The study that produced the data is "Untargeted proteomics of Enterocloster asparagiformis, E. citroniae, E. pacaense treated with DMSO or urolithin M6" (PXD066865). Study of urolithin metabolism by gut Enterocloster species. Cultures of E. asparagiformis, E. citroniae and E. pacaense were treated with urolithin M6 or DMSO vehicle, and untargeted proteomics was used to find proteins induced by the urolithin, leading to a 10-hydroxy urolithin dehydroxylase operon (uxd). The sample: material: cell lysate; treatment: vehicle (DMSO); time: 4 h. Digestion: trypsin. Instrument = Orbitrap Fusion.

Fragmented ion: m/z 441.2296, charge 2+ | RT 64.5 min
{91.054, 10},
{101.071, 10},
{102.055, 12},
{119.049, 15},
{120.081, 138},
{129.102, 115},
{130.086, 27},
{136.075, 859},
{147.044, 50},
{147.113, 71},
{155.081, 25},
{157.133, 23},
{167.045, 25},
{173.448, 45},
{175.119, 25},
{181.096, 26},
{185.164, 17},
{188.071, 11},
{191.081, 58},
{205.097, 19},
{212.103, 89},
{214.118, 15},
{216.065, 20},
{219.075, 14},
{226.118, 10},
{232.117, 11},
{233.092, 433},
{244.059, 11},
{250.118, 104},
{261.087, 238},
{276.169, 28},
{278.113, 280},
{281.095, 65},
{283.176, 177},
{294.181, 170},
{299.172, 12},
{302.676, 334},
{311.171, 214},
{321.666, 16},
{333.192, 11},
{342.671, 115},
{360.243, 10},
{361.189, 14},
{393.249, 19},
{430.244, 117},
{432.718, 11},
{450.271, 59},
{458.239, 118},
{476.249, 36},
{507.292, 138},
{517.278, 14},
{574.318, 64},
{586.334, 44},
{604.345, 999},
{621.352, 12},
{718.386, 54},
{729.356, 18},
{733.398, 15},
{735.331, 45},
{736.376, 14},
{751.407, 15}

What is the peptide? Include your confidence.
YNPGGVFK (prob. 99%)

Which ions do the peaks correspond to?
120.081 is imm(F); 129.102 is y1-H2O; 130.086 is y1-NH3; 136.075 is imm(Y); 147.113 is y1; 155.081 is int(PG); 212.103 is int(NP); 214.118 is int(GGV); 250.118 is a2; 261.087 is b2-NH3; 276.169 is y2-H2O; 278.113 is b2; 294.181 is y2; 302.676 is y6 2+; 311.171 is int(PGGV); 361.189 is int(GGVF); 393.249 is y3; 432.718 is p-NH3 2+; 450.271 is y4; 458.239 is int(PGGVF); 507.292 is y5; 604.345 is y6; 718.386 is y7

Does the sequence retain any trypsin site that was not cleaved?
Missed cleavages: none.

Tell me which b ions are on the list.
b2.

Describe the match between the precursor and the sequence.
The mass error is +0.4 ppm, as the calculated m/z is 441.2294.